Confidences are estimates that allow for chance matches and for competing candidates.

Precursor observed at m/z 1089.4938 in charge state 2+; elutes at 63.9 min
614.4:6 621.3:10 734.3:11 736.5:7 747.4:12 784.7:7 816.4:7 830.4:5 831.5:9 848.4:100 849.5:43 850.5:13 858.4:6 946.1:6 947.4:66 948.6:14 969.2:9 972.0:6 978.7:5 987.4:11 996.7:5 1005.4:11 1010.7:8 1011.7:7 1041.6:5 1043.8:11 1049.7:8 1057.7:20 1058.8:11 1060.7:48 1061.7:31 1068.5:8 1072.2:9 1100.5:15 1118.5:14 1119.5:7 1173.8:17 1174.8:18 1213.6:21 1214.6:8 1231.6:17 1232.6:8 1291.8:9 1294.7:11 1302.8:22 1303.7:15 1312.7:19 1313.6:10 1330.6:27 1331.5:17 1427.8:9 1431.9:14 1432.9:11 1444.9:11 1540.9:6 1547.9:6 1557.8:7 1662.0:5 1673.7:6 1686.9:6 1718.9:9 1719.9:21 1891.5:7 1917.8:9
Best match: TGEGDGDDEEILVNLETM[+15.9949]PK - 0.99
PTMs: oxidation on M18; Formula: C89H144N22O39S; Monoisotopic mass: 2176.9682 Da; Backbone bonds with an ion: 13 of 19; Species: Clostridioides difficile; Precursor neutral mass: 2176.973 Da; Order not fixed by the main ion series: T1-G2, G4-D5, T17-K20
Fragment annotation: b7-H2O = 614.4, y5 = 621.3, y6 = 734.3, b8 = 747.4, y7-H2O = 830.4, y7-NH3 or y14^2 = 831.5, y7 = 848.4, y7 iso1 = 849.5, b9-H2O = 858.4, y17^2 = 946.1, y8 = 947.4, b10-H2O = 987.4, b10 = 1005.4, y18^2 = 1010.7, y9 = 1060.7, y9 iso1 = 1061.7, b11-H2O = 1100.5, b11 = 1118.5, b11 iso1 = 1119.5, y10 = 1173.8, b12-H2O = 1213.6, b12-H2O iso1 = 1214.6, b12 = 1231.6, b12 iso1 = 1232.6, y11 = 1302.8, y11 iso1 = 1303.7, b13-H2O = 1312.7, b13-H2O iso1 = 1313.6, b13 = 1330.6, b13 iso1 = 1331.5, b14-NH3 = 1427.8, y12 = 1431.9, y12 iso1 = 1432.9, b14 = 1444.9, b15-NH3 = 1540.9, b15 = 1557.8, y14 = 1662.0, b16 = 1686.9, y15 = 1718.9, b18-NH3 = 1917.8

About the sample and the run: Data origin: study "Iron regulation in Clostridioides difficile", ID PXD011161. Source species: Clostridioides difficile 050-P50-2011. Sample details: material: cells (cytoplasmic proteome); genotype: wild type; treatment: low iron; dose: 0.2 µM iron; time: exponential growth phase; medium: Clostridium difficile minimal medium (CDMM). Protease for the digest: trypsin. Instrument used: LTQ Orbitrap Elite. Fragmentation used: CID. The fragment scans are low resolution (about ±0.5 m/z).